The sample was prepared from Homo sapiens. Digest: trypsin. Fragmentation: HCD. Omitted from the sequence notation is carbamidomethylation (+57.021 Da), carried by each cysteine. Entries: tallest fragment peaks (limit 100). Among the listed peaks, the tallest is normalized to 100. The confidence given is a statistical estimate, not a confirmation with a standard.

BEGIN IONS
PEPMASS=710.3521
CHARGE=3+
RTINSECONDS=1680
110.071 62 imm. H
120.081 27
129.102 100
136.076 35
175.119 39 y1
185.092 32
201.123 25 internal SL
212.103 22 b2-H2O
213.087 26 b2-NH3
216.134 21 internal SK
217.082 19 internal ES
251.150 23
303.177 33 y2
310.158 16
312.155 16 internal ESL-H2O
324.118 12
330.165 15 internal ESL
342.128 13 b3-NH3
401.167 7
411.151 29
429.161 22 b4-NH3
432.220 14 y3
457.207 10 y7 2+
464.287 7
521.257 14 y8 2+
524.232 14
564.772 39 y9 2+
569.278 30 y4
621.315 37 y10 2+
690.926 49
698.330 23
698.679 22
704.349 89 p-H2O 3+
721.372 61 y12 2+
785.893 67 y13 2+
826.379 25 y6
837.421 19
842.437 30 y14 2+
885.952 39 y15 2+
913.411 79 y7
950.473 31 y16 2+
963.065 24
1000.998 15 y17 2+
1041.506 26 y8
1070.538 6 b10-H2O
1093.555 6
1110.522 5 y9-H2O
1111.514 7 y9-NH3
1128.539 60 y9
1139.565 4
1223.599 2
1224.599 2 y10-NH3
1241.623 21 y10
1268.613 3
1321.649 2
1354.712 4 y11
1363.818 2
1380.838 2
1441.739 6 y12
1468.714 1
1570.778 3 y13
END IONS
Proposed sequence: QTESLESLLSKSQEHEQR (0.99)
Chemical formula: C87H145N27O35
Mass error: -2.4 ppm
Protein match: Cytoskeleton-associated protein 4 (CKAP4, Q07065)
Protein positions: 430-447
Measured neutral mass: 2128.034 Da